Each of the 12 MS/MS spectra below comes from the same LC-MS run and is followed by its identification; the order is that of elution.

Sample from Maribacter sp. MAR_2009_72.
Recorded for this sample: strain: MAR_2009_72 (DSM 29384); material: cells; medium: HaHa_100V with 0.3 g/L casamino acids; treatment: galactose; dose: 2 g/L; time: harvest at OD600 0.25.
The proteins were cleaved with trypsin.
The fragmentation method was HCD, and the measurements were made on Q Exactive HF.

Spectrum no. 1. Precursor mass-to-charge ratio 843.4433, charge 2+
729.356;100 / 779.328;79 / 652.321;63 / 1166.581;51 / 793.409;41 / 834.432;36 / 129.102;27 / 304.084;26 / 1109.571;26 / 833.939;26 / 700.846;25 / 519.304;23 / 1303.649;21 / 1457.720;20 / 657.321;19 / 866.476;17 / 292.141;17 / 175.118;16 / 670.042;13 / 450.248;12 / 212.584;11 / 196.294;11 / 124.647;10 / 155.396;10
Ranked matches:
  VKGPHGNETTTLFQR with an M+1 precursor: 0.99
Identified fragments:
729.356;100 [y13++] / 779.328;79 [n/a] / 652.321;63 [y11++] / 1166.581;51 [y10+] / 793.409;41 [y14++] / 834.432;36 [precursor-NH3++] / 129.102;27 [n/a] / 304.084;26 [n/a] / 1109.571;26 [y9+] / 833.939;26 [precursor-H2O++] / 700.846;25 [y12++] / 519.304;23 [b5+] / 1303.649;21 [y11+] / 1457.720;20 [y13+] / 657.321;19 [n/a] / 866.476;17 [y7+] / 292.141;17 [int(GPH)] / 175.118;16 [y1+] / 670.042;13 [n/a] / 450.248;12 [y3+] / 212.584;11 [n/a] / 196.294;11 [n/a] / 124.647;10 [n/a] / 155.396;10 [n/a]

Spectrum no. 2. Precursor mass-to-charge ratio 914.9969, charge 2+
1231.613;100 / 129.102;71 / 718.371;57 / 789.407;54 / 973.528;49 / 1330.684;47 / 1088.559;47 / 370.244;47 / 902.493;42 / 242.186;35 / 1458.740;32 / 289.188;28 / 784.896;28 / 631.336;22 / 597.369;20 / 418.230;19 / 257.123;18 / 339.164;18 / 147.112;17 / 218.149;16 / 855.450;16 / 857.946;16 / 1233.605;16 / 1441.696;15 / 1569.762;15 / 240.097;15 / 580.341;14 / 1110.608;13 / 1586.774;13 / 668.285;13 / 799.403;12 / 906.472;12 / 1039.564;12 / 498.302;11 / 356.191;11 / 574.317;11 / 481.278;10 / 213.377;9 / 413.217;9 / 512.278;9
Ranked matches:
  LKQQVEDALASGGIEAAK with an M+1 precursor: 0.99
Identified fragments:
1231.613;100 [y13+] / 129.102;71 [y1-H2O+] / 718.371;57 [n/a] / 789.407;54 [n/a] / 973.528;49 [n/a] / 1330.684;47 [y14+] / 1088.559;47 [n/a] / 370.244;47 [b3+] / 902.493;42 [n/a] / 242.186;35 [b2+] / 1458.740;32 [y15+] / 289.188;28 [y3+] / 784.896;28 [y16-H2O++] / 631.336;22 [n/a] / 597.369;20 [b5+] / 418.230;19 [y4+] / 257.123;18 [int(QQ)] / 339.164;18 [n/a] / 147.112;17 [y1+] / 218.149;16 [y2+] / 855.450;16 [n/a] / 857.946;16 [y17++] / 1233.605;16 [n/a] / 1441.696;15 [y15-NH3+] / 1569.762;15 [y16-NH3+] / 240.097;15 [n/a] / 580.341;14 [b5-NH3+] / 1110.608;13 [n/a] / 1586.774;13 [n/a] / 668.285;13 [n/a] / 799.403;12 [n/a] / 906.472;12 [n/a] / 1039.564;12 [n/a] / 498.302;11 [b4+] / 356.191;11 [int(QQV)] / 574.317;11 [n/a] / 481.278;10 [b4-NH3+] / 213.377;9 [n/a] / 413.217;9 [n/a] / 512.278;9 [n/a]

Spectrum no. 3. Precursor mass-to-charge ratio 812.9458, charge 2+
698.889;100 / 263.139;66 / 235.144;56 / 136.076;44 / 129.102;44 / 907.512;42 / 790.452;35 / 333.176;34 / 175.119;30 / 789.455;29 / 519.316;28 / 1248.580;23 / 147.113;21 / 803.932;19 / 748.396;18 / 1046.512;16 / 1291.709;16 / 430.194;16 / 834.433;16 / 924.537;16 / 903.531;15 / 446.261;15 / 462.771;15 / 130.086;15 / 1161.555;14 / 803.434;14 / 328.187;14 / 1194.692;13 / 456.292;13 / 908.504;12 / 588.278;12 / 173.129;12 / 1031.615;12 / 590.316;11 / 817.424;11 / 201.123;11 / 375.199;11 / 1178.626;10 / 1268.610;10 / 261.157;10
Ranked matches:
  KGEDYKLPVFIGEK with an M+2 precursor: 0.85
Identified fragments:
698.889;100 [n/a] / 263.139;66 [n/a] / 235.144;56 [n/a] / 136.076;44 [immonium Y] / 129.102;44 [y1-H2O+] / 907.512;42 [n/a] / 790.452;35 [y7+ iso1] / 333.176;34 [y3+] / 175.119;30 [n/a] / 789.455;29 [y7+] / 519.316;28 [n/a] / 1248.580;23 [n/a] / 147.113;21 [y1+] / 803.932;19 [precursor-NH3++ iso1] / 748.396;18 [n/a] / 1046.512;16 [n/a] / 1291.709;16 [y11-NH3+] / 430.194;16 [b4+] / 834.433;16 [b7+] / 924.537;16 [n/a] / 903.531;15 [n/a] / 446.261;15 [y4+] / 462.771;15 [n/a] / 130.086;15 [y1-NH3+] / 1161.555;14 [n/a] / 803.434;14 [precursor-NH3++] / 328.187;14 [n/a] / 1194.692;13 [n/a] / 456.292;13 [n/a] / 908.504;12 [n/a] / 588.278;12 [n/a] / 173.129;12 [n/a] / 1031.615;12 [n/a] / 590.316;11 [n/a] / 817.424;11 [n/a] / 201.123;11 [n/a] / 375.199;11 [n/a] / 1178.626;10 [n/a] / 1268.610;10 [n/a] / 261.157;10 [n/a]

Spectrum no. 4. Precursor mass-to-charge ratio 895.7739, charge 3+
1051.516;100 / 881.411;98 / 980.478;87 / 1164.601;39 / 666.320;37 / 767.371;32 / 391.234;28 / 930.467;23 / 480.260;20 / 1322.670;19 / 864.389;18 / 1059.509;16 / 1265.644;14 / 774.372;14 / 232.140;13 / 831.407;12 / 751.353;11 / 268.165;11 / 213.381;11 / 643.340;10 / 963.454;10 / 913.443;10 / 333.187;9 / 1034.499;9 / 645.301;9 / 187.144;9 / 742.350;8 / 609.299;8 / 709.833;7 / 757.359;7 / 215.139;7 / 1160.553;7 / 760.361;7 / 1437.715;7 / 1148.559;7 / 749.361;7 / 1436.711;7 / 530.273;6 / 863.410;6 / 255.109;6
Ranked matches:
  ATIDKNMGVETSNGTLAVNTGEFTGR with an M+2 precursor: 0.99
Identified fragments:
1051.516;100 [y10+] / 881.411;98 [y8+] / 980.478;87 [y9+] / 1164.601;39 [y11+] / 666.320;37 [y6+] / 767.371;32 [y7+] / 391.234;28 [n/a] / 930.467;23 [b9+] / 480.260;20 [y4+] / 1322.670;19 [y13+] / 864.389;18 [y8-NH3+] / 1059.509;16 [b10+] / 1265.644;14 [y12+] / 774.372;14 [n/a] / 232.140;13 [y2+] / 831.407;12 [b8+] / 751.353;11 [b15-H2O++] / 268.165;11 [b3-H2O+] / 213.381;11 [n/a] / 643.340;10 [b6+] / 963.454;10 [y9-NH3+] / 913.443;10 [b9-NH3+] / 333.187;9 [y3+] / 1034.499;9 [y10-NH3+] / 645.301;9 [n/a] / 187.144;9 [int(TI-CO)] / 742.350;8 [n/a] / 609.299;8 [y5+] / 709.833;7 [b14++] / 757.359;7 [b7-NH3+] / 215.139;7 [int(TI)] / 1160.553;7 [b11+] / 760.361;7 [b15++] / 1437.715;7 [y14+ iso1] / 1148.559;7 [n/a] / 749.361;7 [y7-H2O+] / 1436.711;7 [y14+] / 530.273;6 [n/a] / 863.410;6 [n/a] / 255.109;6 [n/a]

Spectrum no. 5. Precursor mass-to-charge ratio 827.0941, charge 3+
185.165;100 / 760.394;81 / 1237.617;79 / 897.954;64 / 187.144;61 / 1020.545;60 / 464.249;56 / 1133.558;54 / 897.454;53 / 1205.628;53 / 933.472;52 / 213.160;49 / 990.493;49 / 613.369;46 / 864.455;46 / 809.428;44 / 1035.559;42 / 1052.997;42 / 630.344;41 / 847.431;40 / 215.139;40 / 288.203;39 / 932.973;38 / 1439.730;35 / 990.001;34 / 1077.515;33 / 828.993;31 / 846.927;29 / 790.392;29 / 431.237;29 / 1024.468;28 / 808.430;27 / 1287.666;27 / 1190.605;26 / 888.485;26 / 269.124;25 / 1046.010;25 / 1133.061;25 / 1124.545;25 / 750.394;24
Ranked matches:
  VLGTQNATLDNISDFKSEIANAR with an M+2 precursor: 0.95
Identified fragments:
185.165;100 [a2+] / 760.394;81 [y7+] / 1237.617;79 [y11+] / 897.954;64 [y16++ iso1] / 187.144;61 [int(TL-CO)] / 1020.545;60 [n/a] / 464.249;56 [n/a] / 1133.558;54 [y10-NH3+] / 897.454;53 [y16++] / 1205.628;53 [n/a] / 933.472;52 [y17++ iso1] / 213.160;49 [b2+] / 990.493;49 [n/a] / 613.369;46 [n/a] / 864.455;46 [n/a] / 809.428;44 [n/a] / 1035.559;42 [y9+] / 1052.997;42 [n/a] / 630.344;41 [n/a] / 847.431;40 [y15++ iso1] / 215.139;40 [int(TL)] / 288.203;39 [n/a] / 932.973;38 [y17++] / 1439.730;35 [n/a] / 990.001;34 [y18++] / 1077.515;33 [n/a] / 828.993;31 [n/a] / 846.927;29 [y15++] / 790.392;29 [y14++] / 431.237;29 [y4+] / 1024.468;28 [n/a] / 808.430;27 [n/a] / 1287.666;27 [n/a] / 1190.605;26 [n/a] / 888.485;26 [y8+] / 269.124;25 [n/a] / 1046.010;25 [n/a] / 1133.061;25 [y21++] / 1124.545;25 [y21-NH3++] / 750.394;24 [n/a]

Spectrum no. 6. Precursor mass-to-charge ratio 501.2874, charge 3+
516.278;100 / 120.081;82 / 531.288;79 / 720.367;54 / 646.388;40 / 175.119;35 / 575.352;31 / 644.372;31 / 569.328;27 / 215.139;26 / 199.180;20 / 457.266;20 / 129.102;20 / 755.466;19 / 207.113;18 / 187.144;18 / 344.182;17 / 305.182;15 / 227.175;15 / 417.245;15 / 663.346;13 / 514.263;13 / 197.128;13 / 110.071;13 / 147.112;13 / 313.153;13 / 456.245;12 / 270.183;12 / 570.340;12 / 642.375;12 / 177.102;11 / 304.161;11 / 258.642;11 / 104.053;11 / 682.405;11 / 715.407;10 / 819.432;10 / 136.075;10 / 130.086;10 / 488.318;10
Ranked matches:
  ITEILTNALNIER with an M+2 precursor: 0.98
Identified fragments:
516.278;100 [n/a] / 120.081;82 [n/a] / 531.288;79 [y4+] / 720.367;54 [n/a] / 646.388;40 [n/a] / 175.119;35 [y1+] / 575.352;31 [n/a] / 644.372;31 [y5+] / 569.328;27 [n/a] / 215.139;26 [b2+] / 199.180;20 [n/a] / 457.266;20 [b4+] / 129.102;20 [n/a] / 755.466;19 [n/a] / 207.113;18 [n/a] / 187.144;18 [a2+] / 344.182;17 [b3+] / 305.182;15 [n/a] / 227.175;15 [n/a] / 417.245;15 [y3+] / 663.346;13 [n/a] / 514.263;13 [y4-NH3+] / 197.128;13 [b2-H2O+] / 110.071;13 [n/a] / 147.112;13 [n/a] / 313.153;13 [n/a] / 456.245;12 [n/a] / 270.183;12 [n/a] / 570.340;12 [n/a] / 642.375;12 [n/a] / 177.102;11 [n/a] / 304.161;11 [y2+] / 258.642;11 [n/a] / 104.053;11 [n/a] / 682.405;11 [n/a] / 715.407;10 [y6+] / 819.432;10 [n/a] / 136.075;10 [n/a] / 130.086;10 [n/a] / 488.318;10 [n/a]

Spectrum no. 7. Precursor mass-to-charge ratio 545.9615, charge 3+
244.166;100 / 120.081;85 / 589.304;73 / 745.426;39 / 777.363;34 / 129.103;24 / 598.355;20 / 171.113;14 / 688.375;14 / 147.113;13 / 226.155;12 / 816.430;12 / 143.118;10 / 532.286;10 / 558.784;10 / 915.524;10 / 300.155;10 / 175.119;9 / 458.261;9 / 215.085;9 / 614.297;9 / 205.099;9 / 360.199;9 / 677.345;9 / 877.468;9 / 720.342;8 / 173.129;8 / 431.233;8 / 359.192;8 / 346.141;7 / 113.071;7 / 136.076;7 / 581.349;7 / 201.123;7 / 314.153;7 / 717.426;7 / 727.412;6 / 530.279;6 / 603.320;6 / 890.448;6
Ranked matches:
  KLGELGFLGMMVDPK with an M+1 precursor: 0.99
Identified fragments:
244.166;100 [y2+] / 120.081;85 [immonium F] / 589.304;73 [y5+] / 745.426;39 [b7+] / 777.363;34 [y7+] / 129.103;24 [y1-H2O+] / 598.355;20 [b6+] / 171.113;14 [int(LG)] / 688.375;14 [n/a] / 147.113;13 [y1+] / 226.155;12 [y2-H2O+] / 816.430;12 [n/a] / 143.118;10 [int(LG-CO)] / 532.286;10 [n/a] / 558.784;10 [n/a] / 915.524;10 [b9+] / 300.155;10 [int(LGE)] / 175.119;9 [n/a] / 458.261;9 [y4+] / 215.085;9 [n/a] / 614.297;9 [n/a] / 205.099;9 [int(GF)] / 360.199;9 [n/a] / 677.345;9 [n/a] / 877.468;9 [n/a] / 720.342;8 [y6+] / 173.129;8 [n/a] / 431.233;8 [n/a] / 359.192;8 [y3+] / 346.141;7 [int(MVD)] / 113.071;7 [n/a] / 136.076;7 [n/a] / 581.349;7 [n/a] / 201.123;7 [n/a] / 314.153;7 [n/a] / 717.426;7 [a7+] / 727.412;6 [b7-H2O+] / 530.279;6 [n/a] / 603.320;6 [n/a] / 890.448;6 [y8+]

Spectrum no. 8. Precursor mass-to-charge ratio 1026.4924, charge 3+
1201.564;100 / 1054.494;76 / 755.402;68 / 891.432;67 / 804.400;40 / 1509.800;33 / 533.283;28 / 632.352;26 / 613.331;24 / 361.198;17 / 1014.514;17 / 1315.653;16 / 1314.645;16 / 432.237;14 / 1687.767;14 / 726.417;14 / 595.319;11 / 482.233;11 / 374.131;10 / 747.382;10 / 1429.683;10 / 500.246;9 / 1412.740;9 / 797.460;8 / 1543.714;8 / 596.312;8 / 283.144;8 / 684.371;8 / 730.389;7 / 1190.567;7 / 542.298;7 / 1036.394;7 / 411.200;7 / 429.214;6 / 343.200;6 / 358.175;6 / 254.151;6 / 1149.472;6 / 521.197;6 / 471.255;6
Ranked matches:
  ISAAQAALANGGESFGSNDIFYSGDVTAWR with an M+2 precursor: 0.85
  ISAAQAALAN[Deamidated]GGESFGSNDIFYSGDVTAWR with an M+1 precursor: 0.10
The extra dalton could be deamidation or an isotope peak.
Identified fragments, assuming the first:
1201.564;100 [y10+] / 1054.494;76 [y9+] / 755.402;68 [n/a] / 891.432;67 [y8+] / 804.400;40 [y7+] / 1509.800;33 [n/a] / 533.283;28 [y4+] / 632.352;26 [y5+] / 613.331;24 [b7+] / 361.198;17 [y2+] / 1014.514;17 [n/a] / 1315.653;16 [y11+ iso1] / 1314.645;16 [y11+] / 432.237;14 [y3+] / 1687.767;14 [y15+] / 726.417;14 [b8+] / 595.319;11 [b7-H2O+] / 482.233;11 [n/a] / 374.131;10 [int(GSND)] / 747.382;10 [y6+] / 1429.683;10 [y12+] / 500.246;9 [n/a] / 1412.740;9 [n/a] / 797.460;8 [b9+] / 1543.714;8 [y13+] / 596.312;8 [b7-NH3+] / 283.144;8 [n/a] / 684.371;8 [n/a] / 730.389;7 [n/a] / 1190.567;7 [n/a] / 542.298;7 [b6+] / 1036.394;7 [n/a] / 411.200;7 [n/a] / 429.214;6 [n/a] / 343.200;6 [b4+] / 358.175;6 [int(SAAQ)] / 254.151;6 [b3-H2O+] / 1149.472;6 [n/a] / 521.197;6 [n/a] / 471.255;6 [b5+]

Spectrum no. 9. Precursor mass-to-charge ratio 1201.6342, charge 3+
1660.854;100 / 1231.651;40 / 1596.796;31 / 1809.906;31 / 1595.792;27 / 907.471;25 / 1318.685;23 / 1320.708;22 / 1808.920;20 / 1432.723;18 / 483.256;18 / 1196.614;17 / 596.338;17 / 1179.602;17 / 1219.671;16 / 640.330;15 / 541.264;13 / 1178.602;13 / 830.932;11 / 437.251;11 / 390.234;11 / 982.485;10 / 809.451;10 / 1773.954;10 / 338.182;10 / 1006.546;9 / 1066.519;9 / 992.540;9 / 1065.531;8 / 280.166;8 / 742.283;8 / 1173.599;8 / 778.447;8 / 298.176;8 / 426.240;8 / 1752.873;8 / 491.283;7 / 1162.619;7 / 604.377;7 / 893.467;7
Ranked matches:
  INDPSLQDVTIPVTANIGGVYNSPQVSTDLTSGVK with an M+3 precursor: 0.85
  INDPSLQDVTIPVTAN[Deamidated]IGGVYNSPQVSTDLTSGVK with an M+2 precursor: 0.05
The extra dalton could be deamidation or an isotope peak.
Identified fragments, assuming the first:
1660.854;100 [b16-H2O+] / 1231.651;40 [y12+] / 1596.796;31 [y15+ iso1] / 1809.906;31 [n/a] / 1595.792;27 [y15+] / 907.471;25 [y9+] / 1318.685;23 [y13+] / 1320.708;22 [n/a] / 1808.920;20 [y18+] / 1432.723;18 [y14+] / 483.256;18 [int(PVTAN)] / 1196.614;17 [b11+] / 596.338;17 [int(PVTANI)] / 1179.602;17 [b11-NH3+] / 1219.671;16 [n/a] / 640.330;15 [b6+] / 541.264;13 [int(PSLQD)] / 1178.602;13 [b11-H2O+] / 830.932;11 [n/a] / 437.251;11 [n/a] / 390.234;11 [y4+] / 982.485;10 [b9+] / 809.451;10 [n/a] / 1773.954;10 [b17-H2O+] / 338.182;10 [n/a] / 1006.546;9 [y10+] / 1066.519;9 [n/a] / 992.540;9 [n/a] / 1065.531;8 [b10-H2O+] / 280.166;8 [int(PSL-H2O)] / 742.283;8 [n/a] / 1173.599;8 [n/a] / 778.447;8 [n/a] / 298.176;8 [int(PSL)] / 426.240;8 [n/a] / 1752.873;8 [n/a] / 491.283;7 [y5+] / 1162.619;7 [n/a] / 604.377;7 [n/a] / 893.467;7 [n/a]

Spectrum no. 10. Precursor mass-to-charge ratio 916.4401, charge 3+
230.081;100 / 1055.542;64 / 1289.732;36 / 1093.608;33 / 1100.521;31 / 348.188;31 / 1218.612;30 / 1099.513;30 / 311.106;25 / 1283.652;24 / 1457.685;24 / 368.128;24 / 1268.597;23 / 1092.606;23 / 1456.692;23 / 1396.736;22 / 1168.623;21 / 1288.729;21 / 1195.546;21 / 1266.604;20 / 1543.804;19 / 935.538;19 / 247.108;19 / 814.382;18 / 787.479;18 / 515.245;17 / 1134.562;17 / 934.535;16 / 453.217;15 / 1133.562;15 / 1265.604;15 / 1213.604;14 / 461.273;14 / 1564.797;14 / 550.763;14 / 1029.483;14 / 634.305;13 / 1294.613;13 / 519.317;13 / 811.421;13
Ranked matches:
  YM[Oxidation]GLQDENVHFLDLPFYETGTIK with an M+1 precursor: 0.90
Identified fragments:
230.081;100 [n/a] / 1055.542;64 [y9+] / 1289.732;36 [n/a] / 1093.608;33 [n/a] / 1100.521;31 [n/a] / 348.188;31 [n/a] / 1218.612;30 [y21++] / 1099.513;30 [n/a] / 311.106;25 [b2+] / 1283.652;24 [y11+] / 1457.685;24 [n/a] / 368.128;24 [b3+] / 1268.597;23 [n/a] / 1092.606;23 [n/a] / 1456.692;23 [n/a] / 1396.736;22 [y12+] / 1168.623;21 [y10+] / 1288.729;21 [n/a] / 1195.546;21 [n/a] / 1266.604;20 [n/a] / 1543.804;19 [y13+] / 935.538;19 [n/a] / 247.108;19 [b2-CH4SO+] / 814.382;18 [n/a] / 787.479;18 [n/a] / 515.245;17 [n/a] / 1134.562;17 [n/a] / 934.535;16 [n/a] / 453.217;15 [n/a] / 1133.562;15 [y19++] / 1265.604;15 [n/a] / 1213.604;14 [n/a] / 461.273;14 [n/a] / 1564.797;14 [n/a] / 550.763;14 [n/a] / 1029.483;14 [n/a] / 634.305;13 [n/a] / 1294.613;13 [n/a] / 519.317;13 [y5+] / 811.421;13 [y7+]

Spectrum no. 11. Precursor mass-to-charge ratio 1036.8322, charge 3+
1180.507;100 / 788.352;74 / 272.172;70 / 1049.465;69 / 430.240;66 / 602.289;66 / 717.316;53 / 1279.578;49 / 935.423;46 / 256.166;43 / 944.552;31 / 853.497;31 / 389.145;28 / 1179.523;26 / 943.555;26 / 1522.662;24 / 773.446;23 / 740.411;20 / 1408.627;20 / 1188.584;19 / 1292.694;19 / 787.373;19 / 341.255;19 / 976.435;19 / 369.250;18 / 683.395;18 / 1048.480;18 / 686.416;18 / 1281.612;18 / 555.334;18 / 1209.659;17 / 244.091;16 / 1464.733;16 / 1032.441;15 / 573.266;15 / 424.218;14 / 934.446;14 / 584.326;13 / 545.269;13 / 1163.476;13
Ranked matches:
  VGVIWGAGIGGLETFQNEVMNFAN[Deamidated]GDGTPR with an M+1 precursor: 0.90
Identified fragments:
1180.507;100 [y11+] / 788.352;74 [y8+] / 272.172;70 [y2+] / 1049.465;69 [y10+] / 430.240;66 [y4+] / 602.289;66 [y6+] / 717.316;53 [y7+] / 1279.578;49 [y12+] / 935.423;46 [y9+] / 256.166;43 [b3+] / 944.552;31 [n/a] / 853.497;31 [b9+] / 389.145;28 [n/a] / 1179.523;26 [n/a] / 943.555;26 [n/a] / 1522.662;24 [y14+] / 773.446;23 [n/a] / 740.411;20 [b8+] / 1408.627;20 [y13+] / 1188.584;19 [n/a] / 1292.694;19 [b14-H2O+] / 787.373;19 [n/a] / 341.255;19 [a4+] / 976.435;19 [n/a] / 369.250;18 [b4+] / 683.395;18 [b7+] / 1048.480;18 [n/a] / 686.416;18 [n/a] / 1281.612;18 [n/a] / 555.334;18 [b5+] / 1209.659;17 [b13+] / 244.091;16 [int(NE)] / 1464.733;16 [n/a] / 1032.441;15 [y10-NH3+] / 573.266;15 [n/a] / 424.218;14 [n/a] / 934.446;14 [n/a] / 584.326;13 [n/a] / 545.269;13 [y5+] / 1163.476;13 [y11-NH3+]

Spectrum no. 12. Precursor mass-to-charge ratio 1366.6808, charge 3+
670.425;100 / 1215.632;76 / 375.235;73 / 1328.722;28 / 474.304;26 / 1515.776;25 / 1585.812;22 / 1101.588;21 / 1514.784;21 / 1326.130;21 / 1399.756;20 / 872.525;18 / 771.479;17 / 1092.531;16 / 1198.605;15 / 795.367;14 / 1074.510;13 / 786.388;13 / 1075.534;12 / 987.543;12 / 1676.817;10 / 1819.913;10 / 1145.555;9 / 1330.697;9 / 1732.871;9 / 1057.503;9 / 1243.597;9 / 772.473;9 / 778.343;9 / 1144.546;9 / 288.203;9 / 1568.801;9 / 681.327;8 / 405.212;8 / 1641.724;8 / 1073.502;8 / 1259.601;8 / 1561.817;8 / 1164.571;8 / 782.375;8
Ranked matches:
  QIYFENPSIATNNAILDELESFADAINNDTTPVVSLR with an M+3 precursor: 0.98
Identified fragments:
670.425;100 [y6+] / 1215.632;76 [y11+] / 375.235;73 [y3+] / 1328.722;28 [y12+] / 474.304;26 [y4+] / 1515.776;25 [y14+ iso1] / 1585.812;22 [y15+] / 1101.588;21 [y10+] / 1514.784;21 [y14+] / 1326.130;21 [n/a] / 1399.756;20 [y13+] / 872.525;18 [y8+] / 771.479;17 [y7+] / 1092.531;16 [b9+] / 1198.605;15 [y11-NH3+] / 795.367;14 [b6+] / 1074.510;13 [b9-H2O+] / 786.388;13 [n/a] / 1075.534;12 [n/a] / 987.543;12 [y9+] / 1676.817;10 [b15+] / 1819.913;10 [y17+] / 1145.555;9 [b10-H2O+] / 1330.697;9 [n/a] / 1732.871;9 [y16+] / 1057.503;9 [n/a] / 1243.597;9 [n/a] / 772.473;9 [n/a] / 778.343;9 [b6-NH3+] / 1144.546;9 [y21-H2O++] / 288.203;9 [y2+] / 1568.801;9 [y15-NH3+] / 681.327;8 [b5+] / 405.212;8 [b3+] / 1641.724;8 [n/a] / 1073.502;8 [n/a] / 1259.601;8 [n/a] / 1561.817;8 [n/a] / 1164.571;8 [n/a] / 782.375;8 [n/a]